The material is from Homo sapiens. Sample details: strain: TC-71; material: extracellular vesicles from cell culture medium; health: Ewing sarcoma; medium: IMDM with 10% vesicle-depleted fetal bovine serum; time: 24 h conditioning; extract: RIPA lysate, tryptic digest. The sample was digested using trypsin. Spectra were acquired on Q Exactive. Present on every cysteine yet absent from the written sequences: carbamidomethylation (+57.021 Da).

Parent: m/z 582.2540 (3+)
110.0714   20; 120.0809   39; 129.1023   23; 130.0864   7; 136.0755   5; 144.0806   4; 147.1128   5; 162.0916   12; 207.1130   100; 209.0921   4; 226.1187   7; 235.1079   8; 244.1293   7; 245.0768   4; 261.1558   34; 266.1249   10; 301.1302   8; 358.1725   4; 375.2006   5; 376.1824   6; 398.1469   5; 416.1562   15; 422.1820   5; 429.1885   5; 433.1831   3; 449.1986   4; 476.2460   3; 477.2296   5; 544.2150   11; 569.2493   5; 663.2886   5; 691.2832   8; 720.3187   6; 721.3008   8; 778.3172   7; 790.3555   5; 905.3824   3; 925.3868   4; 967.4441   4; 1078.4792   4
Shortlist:
- SFDYHQFVDETNDK [very likely]
Chemical formula: C77H105N19O28
Monoisotopic mass: 1743.7376 Da
Explained intensity: 73%
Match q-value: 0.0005
Stretches of unproven order: S1-F2, D3-Q6, D9-E10, N12-D13
Peak labels:
* 207.1130 = a2
* 120.0809 = immonium F
* 129.1023 = y1-H2O
* 110.0714 = immonium H
* 416.1562 = internal DYH
* 544.2150 = internal DYHQ
* 266.1249 = internal HQ
* 301.1302 = internal YH
* 235.1079 = b2
* 721.3008 = y6
* 778.3172 = b6
* 130.0864 = y1-NH3
* 244.1293 = y2-H2O
* 376.1824 = y3
* 477.2296 = y4
* 147.1128 = y1
* 429.1885 = internal YHQ
* 136.0755 = immonium Y
* 375.2006 = internal QFV
* 967.4441 = y8
* 358.1725 = y3-H2O
* 245.0768 = internal DE
* 925.3868 = b7
* 1078.4792 = y9-NH3